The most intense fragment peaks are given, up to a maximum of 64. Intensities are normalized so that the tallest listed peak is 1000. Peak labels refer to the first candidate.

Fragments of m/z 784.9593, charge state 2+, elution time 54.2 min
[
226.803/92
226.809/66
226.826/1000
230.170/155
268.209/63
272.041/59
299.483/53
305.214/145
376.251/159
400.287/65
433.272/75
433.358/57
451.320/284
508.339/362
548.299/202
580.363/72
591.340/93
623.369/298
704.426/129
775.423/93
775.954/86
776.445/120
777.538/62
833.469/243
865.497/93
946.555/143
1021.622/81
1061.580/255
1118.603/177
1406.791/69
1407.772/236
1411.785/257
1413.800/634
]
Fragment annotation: y1 = 451.320, y2 = 508.339, y3 = 623.369, y5 = 865.497, b1 = 376.251, b3 = 591.340, b4 = 704.426, b5 = 833.469, b6 = 946.555, b7 = 1061.580, b8 = 1118.603, precursor-H2O 2+ = 775.954, precursor-NH3 2+ = 776.445, whole tag = 305.214
Assignment: [+304.2071]-ASQIEIN[+0.9840]GK[+304.2071] 99%
Molecular formula: C56[13C]14H119N13[15N]4O22
Monoisotopic mass: 1567.9067 Da
Backbone bonds with an ion: 7 of 8
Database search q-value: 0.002
From protein: Uncharacterized protein (Bd2391, Q6MKJ7)
Residues: 197-205
Observed mass: 1567.904 Da

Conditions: Proteins were cut into peptides with trypsin. Recorded on Orbitrap Fusion Lumos.